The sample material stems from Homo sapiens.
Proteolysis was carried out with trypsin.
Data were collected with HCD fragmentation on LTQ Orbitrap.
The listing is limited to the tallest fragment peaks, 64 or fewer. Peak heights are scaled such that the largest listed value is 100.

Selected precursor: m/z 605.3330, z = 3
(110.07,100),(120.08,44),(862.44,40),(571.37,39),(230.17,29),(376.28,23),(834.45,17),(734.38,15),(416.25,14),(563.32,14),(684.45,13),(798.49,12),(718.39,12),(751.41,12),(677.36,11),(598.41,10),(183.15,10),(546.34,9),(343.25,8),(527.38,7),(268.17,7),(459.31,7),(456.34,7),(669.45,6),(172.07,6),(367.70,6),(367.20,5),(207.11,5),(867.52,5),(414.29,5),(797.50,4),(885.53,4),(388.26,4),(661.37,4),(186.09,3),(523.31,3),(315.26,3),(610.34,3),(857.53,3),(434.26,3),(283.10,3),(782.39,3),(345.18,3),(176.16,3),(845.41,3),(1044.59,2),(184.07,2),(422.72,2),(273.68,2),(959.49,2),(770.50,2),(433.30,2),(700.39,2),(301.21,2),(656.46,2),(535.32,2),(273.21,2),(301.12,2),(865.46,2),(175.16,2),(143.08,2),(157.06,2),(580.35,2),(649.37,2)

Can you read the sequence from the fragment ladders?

Precursor (3+) at m/z 605.3330: neutral mass 1812.977 Da.

Here is the y series, read from the C-terminus and starting from water plus a proton (19.018):
y1 376.28: +357.26 = K(+229.16)
y2 523.31: +147.03 = M(+15.99)
y3 610.34: +87.03 = S
y5 782.39: +172.05 = maybe D + G; order not shown
From the last y ion up to MH+: 1031.59 = residues not identified by this step

b ladder from the N-terminus, baseline proton = 1.007:
b1 343.25: +342.24 = L/I with the terminal +229.16
b2 456.34: +113.09 = L/I
b3 571.37: +115.03 = D
b4 684.45: +113.08 = L/I
b5 798.49: +114.04 = N
b6 885.53: +87.04 = S

Joining the ladders at b 885.53 and y 782.39: 147.07 = F

These singly charged ions give only part of the sequence: [TMT6plex]-LLDLNSF{172.05}SM[Oxidation]K[TMT6plex]. Mass does not tell L from I, so L stands for either.

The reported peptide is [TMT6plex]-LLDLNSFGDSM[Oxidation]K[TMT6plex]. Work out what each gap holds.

Gap 172.05 -> GD (172.048)
Its calculated mass is 1812.970 Da, and the precursor gives 1812.977.

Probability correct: 99%
Fragment matches: Imm-F at 120.08, b3 at 571.37, intact tag at 230.17, y1 at 376.28, b4 at 684.45, b5 at 798.49, y5-CH4SO at 718.39, y3-CH4SO at 546.34, b1 at 343.25, y2-CH4SO at 459.31, b2 at 456.34, b6-H2O at 867.52, b6 at 885.53, y4-CH4SO at 661.37, y2 at 523.31, a1 at 315.26, y3 at 610.34, a6 at 857.53, y5 at 782.39, a5 at 770.50, a4 at 656.46, y6-CH4SO at 865.46